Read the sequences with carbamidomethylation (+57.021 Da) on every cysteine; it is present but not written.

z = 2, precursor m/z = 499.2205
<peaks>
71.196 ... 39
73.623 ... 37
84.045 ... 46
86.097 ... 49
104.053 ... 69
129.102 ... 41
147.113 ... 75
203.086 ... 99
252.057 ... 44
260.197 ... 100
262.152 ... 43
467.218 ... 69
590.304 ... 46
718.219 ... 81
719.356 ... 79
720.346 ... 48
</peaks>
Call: M(ox)MENSEIK (confidence 75%); MM(ox)ENSEIK (confidence 25%)
These differ only in where the modification sits.
Labelled peaks (first sequence): y1 = 147.11; y2 = 260.20; y5 = 590.30; y6 = 719.36; y1-H2O = 129.10; p-CH4SO^2 = 467.22; immonium E-H2O = 84.05; immonium L/I = 86.10; immonium M = 104.05

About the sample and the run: The material is from Plasmodium berghei anka. Recorded for this sample: strain: ANKA; extract: immunoprecipitation (on-bead digest). The data come from Q Exactive HF.